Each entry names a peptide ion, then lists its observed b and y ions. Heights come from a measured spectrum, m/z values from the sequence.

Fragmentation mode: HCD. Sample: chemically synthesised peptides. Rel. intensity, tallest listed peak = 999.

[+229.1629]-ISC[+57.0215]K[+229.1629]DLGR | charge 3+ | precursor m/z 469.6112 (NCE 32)
m=175.119 i=140 (y(1))
m=343.254 i=40 (b(1))
m=345.224 i=519 (y(3))
m=430.286 i=10 (b(2))
m=474.291 i=50 (b(4)^2)
m=489.274 i=10 (y(6)^2)
m=531.805 i=999 (b(5)^2)
m=532.790 i=180 (y(7)^2)
m=588.347 i=110 (b(6)^2)
m=590.317 i=20 (b(3))
m=616.857 i=190 (b(7)^2)

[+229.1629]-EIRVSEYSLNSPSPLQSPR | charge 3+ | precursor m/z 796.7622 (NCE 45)
m=175.119 i=879 (y(1))
m=272.172 i=679 (y(2))
m=314.703 i=370 (b(3)^2)
m=349.203 i=60 (y(6)^2)
m=359.213 i=789 (b(1))
m=364.237 i=50 (b(4)^2)
m=407.753 i=90 (b(5)^2)
m=472.274 i=679 (b(6)^2)
m=487.262 i=350 (y(4))
m=553.806 i=280 (b(7)^2)
m=597.322 i=729 (b(8)^2)
m=600.346 i=280 (y(5))
m=628.398 i=90 (b(3))
m=653.864 i=290 (b(9)^2)
m=697.399 i=939 (y(6))
m=710.885 i=470 (b(10)^2)
m=754.401 i=210 (b(11)^2)
m=784.431 i=529 (y(7))
m=846.444 i=90 (b(13)^2)
m=881.484 i=999 (y(8))
m=943.541 i=340 (b(6))
m=968.516 i=370 (y(9))
m=1082.559 i=400 (y(10))
m=1106.604 i=120 (b(7))
m=1193.636 i=260 (b(8))
m=1195.643 i=100 (y(11))
m=1282.675 i=140 (y(12))
m=1306.720 i=130 (b(9))
m=1420.763 i=100 (b(10))
m=1445.738 i=70 (y(13))

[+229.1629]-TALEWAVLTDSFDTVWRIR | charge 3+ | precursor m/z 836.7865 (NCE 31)
m=175.119 i=285 (y(1))
m=415.753 i=999 (y(6)^2)
m=590.317 i=999 (y(9)^2)
m=644.382 i=285 (b(4))
m=830.500 i=285 (y(6))
m=901.498 i=285 (b(6))
m=932.989 i=143 (y(15)^2)
m=1000.567 i=285 (b(7))
m=1167.620 i=143 (b(18)^2)
m=1329.725 i=285 (b(10))

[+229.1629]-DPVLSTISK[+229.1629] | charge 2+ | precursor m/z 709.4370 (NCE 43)
m=345.197 i=999 (b(1))
m=376.276 i=200 (y(1))
m=442.250 i=160 (b(2))
m=463.308 i=340 (y(2))
m=541.318 i=250 (b(3))
m=576.392 i=130 (y(3))
m=654.402 i=140 (b(4))
m=677.440 i=110 (y(4))
m=741.434 i=80 (b(5))
m=764.472 i=230 (y(5))
m=842.482 i=80 (b(6))
m=877.556 i=140 (y(6))
m=955.566 i=30 (b(7))
m=976.624 i=20 (y(7))
m=1042.598 i=10 (b(8))
m=1073.677 i=190 (y(8))

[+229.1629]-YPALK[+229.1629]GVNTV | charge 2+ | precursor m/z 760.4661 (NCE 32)
m=219.134 i=10 (y(2))
m=333.177 i=10 (y(3))
m=393.234 i=999 (b(1))
m=490.286 i=20 (b(2))
m=515.827 i=20 (y(8)^2)
m=516.336 i=190 (b(5)^2)
m=544.847 i=90 (b(6)^2)
m=561.323 i=60 (b(3))
m=564.353 i=220 (y(9)^2)
m=594.381 i=290 (b(7)^2)
m=651.403 i=310 (b(8)^2)
m=674.407 i=70 (b(4))
m=701.927 i=240 (b(9)^2)
m=846.525 i=90 (y(6))
m=959.609 i=50 (y(7))
m=1030.646 i=50 (y(8))
m=1031.665 i=30 (b(5))
m=1127.699 i=689 (y(9))

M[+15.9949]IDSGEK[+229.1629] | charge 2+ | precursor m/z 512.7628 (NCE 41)
m=261.127 i=240 (b(2))
m=376.154 i=130 (b(3))
m=376.276 i=799 (y(1))
m=505.318 i=300 (y(2))
m=562.340 i=559 (y(3))
m=649.372 i=839 (y(4))
m=764.399 i=999 (y(5))
m=877.483 i=90 (y(6))

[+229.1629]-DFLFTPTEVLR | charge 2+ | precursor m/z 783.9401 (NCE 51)
m=175.119 i=500 (y(1))
m=288.203 i=60 (y(2))
m=345.197 i=999 (b(1))
m=387.271 i=80 (y(3))
m=492.266 i=519 (b(2))
m=516.314 i=20 (y(4))
m=605.350 i=350 (b(3))
m=714.414 i=30 (y(6))
m=752.418 i=120 (b(4))
m=853.466 i=30 (b(5))

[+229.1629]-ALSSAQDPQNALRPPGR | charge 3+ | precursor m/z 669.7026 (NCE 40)
m=175.119 i=130 (y(1))
m=232.140 i=10 (y(2))
m=301.207 i=190 (b(1))
m=329.193 i=30 (y(3))
m=383.738 i=20 (y(7)^2)
m=414.291 i=120 (b(2))
m=426.246 i=340 (y(4))
m=440.759 i=10 (y(8)^2)
m=501.323 i=100 (b(3))
m=504.789 i=30 (y(9)^2)
m=553.315 i=999 (y(10)^2)
m=582.347 i=10 (y(5))
m=588.355 i=150 (b(4))
m=659.393 i=120 (b(5))
m=695.431 i=10 (y(6))
m=766.468 i=10 (y(7))
m=787.451 i=90 (b(6))
m=791.431 i=10 (b(13)^2)
m=797.408 i=20 (y(15)^2)
m=853.950 i=10 (y(16)^2)
m=880.511 i=20 (y(8))
m=902.478 i=400 (b(7))
m=916.994 i=20 (b(16)^2)
m=1105.623 i=50 (y(10))

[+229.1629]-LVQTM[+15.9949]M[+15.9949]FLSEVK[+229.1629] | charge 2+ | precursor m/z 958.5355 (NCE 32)
m=343.254 i=969 (b(1))
m=376.276 i=999 (y(1))
m=442.323 i=939 (b(2))
m=475.344 i=579 (y(2))
m=570.381 i=619 (b(3))
m=604.387 i=280 (y(3))
m=671.429 i=350 (b(4))
m=691.419 i=559 (y(4))
m=804.503 i=320 (y(5))
m=818.464 i=120 (b(5))
m=951.571 i=380 (y(6))
m=965.500 i=50 (b(6))
m=1098.607 i=130 (y(7))
m=1112.568 i=60 (b(7))
m=1225.652 i=90 (b(8))
m=1245.642 i=60 (y(8))
m=1312.684 i=40 (b(9))
m=1441.727 i=80 (b(10))
m=1474.748 i=100 (y(10))
m=1540.795 i=80 (b(11))
m=1573.817 i=80 (y(11))

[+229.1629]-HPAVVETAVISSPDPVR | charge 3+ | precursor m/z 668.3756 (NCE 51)
m=175.119 i=450 (y(1))
m=184.118 i=20 (b(1)^2)
m=232.645 i=90 (b(2)^2)
m=268.163 i=619 (b(3)^2)
m=274.187 i=20 (y(2))
m=317.697 i=280 (b(4)^2)
m=367.229 i=999 (b(1))
m=371.240 i=669 (y(3))
m=431.753 i=20 (b(6)^2)
m=464.282 i=60 (b(2))
m=486.267 i=10 (y(4))
m=535.319 i=440 (b(3))
m=583.320 i=30 (y(5))
m=634.387 i=330 (b(4))
m=670.352 i=20 (y(6))
m=733.456 i=70 (b(5))
m=757.384 i=50 (y(7))
m=862.498 i=30 (b(6))
m=870.468 i=20 (y(8))

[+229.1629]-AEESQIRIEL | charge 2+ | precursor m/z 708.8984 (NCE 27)
m=301.207 i=140 (b(1))
m=430.250 i=200 (b(2))
m=522.288 i=450 (b(7)^2)
m=530.330 i=40 (y(4))
m=559.292 i=250 (b(3))
m=578.830 i=130 (b(8)^2)
m=643.351 i=999 (b(9)^2)
m=646.325 i=50 (b(4))
m=774.383 i=150 (b(5))
m=858.504 i=170 (y(7))
m=887.467 i=70 (b(6))
m=987.547 i=110 (y(8))
m=1116.589 i=70 (y(9))

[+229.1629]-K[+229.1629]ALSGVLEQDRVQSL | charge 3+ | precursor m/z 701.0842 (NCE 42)
m=132.102 i=110 (y(1))
m=219.134 i=70 (y(2))
m=294.218 i=360 (b(1)^2)
m=329.736 i=529 (b(2)^2)
m=347.193 i=20 (y(3))
m=386.278 i=380 (b(3)^2)
m=429.794 i=430 (b(4)^2)
m=458.305 i=999 (b(5)^2)
m=507.839 i=649 (b(6)^2)
m=564.381 i=300 (b(7)^2)
m=587.428 i=180 (b(1))
m=602.362 i=380 (y(5))
m=628.903 i=200 (b(8)^2)
m=658.465 i=100 (b(2))
m=692.932 i=50 (b(9)^2)
m=717.389 i=50 (y(6))
m=750.445 i=90 (b(10)^2)
m=771.549 i=50 (b(3))
m=845.448 i=140 (y(7))
m=858.581 i=60 (b(4))
m=915.603 i=120 (b(5))
m=974.490 i=170 (y(8))
m=1014.671 i=70 (b(6))
m=1087.574 i=120 (y(9))
m=1127.755 i=20 (b(7))
m=1186.643 i=20 (y(10))
m=1243.664 i=60 (y(11))
m=1256.798 i=20 (b(8))
m=1330.696 i=80 (y(12))
m=1443.780 i=20 (y(13))
m=1514.817 i=30 (y(14))